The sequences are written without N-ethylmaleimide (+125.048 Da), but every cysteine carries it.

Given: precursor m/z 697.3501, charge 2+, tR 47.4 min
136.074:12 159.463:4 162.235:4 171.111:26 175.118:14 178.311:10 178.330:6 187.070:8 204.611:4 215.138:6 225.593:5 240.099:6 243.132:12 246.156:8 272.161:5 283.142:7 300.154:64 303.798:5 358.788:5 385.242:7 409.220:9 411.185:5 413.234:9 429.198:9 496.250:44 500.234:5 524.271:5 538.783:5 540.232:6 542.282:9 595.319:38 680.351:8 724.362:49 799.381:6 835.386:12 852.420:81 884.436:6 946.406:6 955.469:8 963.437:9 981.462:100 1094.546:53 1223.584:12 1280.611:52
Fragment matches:
175.118  y1
246.156  y2
409.220  y3
496.250  y4
595.319  y5
724.362  y6
852.420  y7
981.462  y8
1094.546  y9
1223.584  y10
1280.611  y11
171.111  b2
300.154  b3
413.234  b4
542.282  b5
799.381  b7
835.386  y7-NH3
524.271  b5-H2O
272.161  a3
385.242  a4
187.070  internal GE
215.138  internal EL-CO
243.132  internal EL
429.198  internal GELE
500.234  internal ELEQ
136.074  imm Y
Likeliest peptide: IGELEQEVSYAR
How sure: 0.99
Runners-up: none close
Mods: none
Chemical formula: C60H96N16O22
Bonds covered: 11 of 11
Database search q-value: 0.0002
Neutral mass: 1392.686 Da
Order taken from the database: none

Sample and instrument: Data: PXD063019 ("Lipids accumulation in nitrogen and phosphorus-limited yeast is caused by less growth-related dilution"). Organisms in this study: Yarrowia lipolytica and Rhodotorula toruloides. Experimental condition: strain: IFO0880; material: cells; method: label-free data-dependent acquisition, Orbitrap Fusion Lumos. Digested with trypsin. Acquired with HCD fragmentation.